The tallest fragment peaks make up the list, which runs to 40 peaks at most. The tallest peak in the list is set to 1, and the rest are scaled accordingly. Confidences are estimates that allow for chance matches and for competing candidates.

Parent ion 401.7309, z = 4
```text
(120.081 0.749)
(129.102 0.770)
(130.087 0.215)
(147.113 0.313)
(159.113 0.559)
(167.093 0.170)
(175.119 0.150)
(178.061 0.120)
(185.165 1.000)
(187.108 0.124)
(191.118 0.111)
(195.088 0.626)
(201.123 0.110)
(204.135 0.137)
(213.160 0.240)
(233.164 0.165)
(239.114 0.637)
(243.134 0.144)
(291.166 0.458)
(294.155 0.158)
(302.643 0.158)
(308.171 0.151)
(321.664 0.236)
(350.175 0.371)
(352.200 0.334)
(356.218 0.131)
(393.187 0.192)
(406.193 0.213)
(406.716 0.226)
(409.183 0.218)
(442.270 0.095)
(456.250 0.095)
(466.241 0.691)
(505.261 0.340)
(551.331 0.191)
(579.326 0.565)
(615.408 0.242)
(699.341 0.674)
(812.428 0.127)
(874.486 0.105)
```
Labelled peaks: 147.113 y1, 204.135 y2, 291.166 y3, 406.193 y4, 505.261 y5, 321.664 y6^2, 699.341 y7, 350.175 y7^2, 812.428 y8, 406.716 y8^2, 456.250 y9^2, 239.114 b2, 352.200 b3, 466.241 b4, 579.326 b5, 129.102 y1-H2O, 130.087 y1-NH3, 187.108 y2-NH3, 195.088 y4-NH3^2, 551.331 a5, 185.165 IV-CO internal, 213.160 IV internal, 294.155 GHV internal, 308.171 IGH internal, 409.183 GHVD internal
Peptide matches:
1. THINLIVIGHVDSGK via the M+1 peak | 0.90
Modified residues: none
Monoisotopic mass: 1601.8889 Da
Backbone bonds with an ion: 13 of 14
Order not fixed by the main ion series: T1-H2

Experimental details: Sampled organism(s): Echinococcus multilocularis. The sample: material: metacestode vesicle tissue; method: nanoLC C18, Q Exactive, data-dependent label-free. Digested with trypsin. Fragmentation mode: HCD.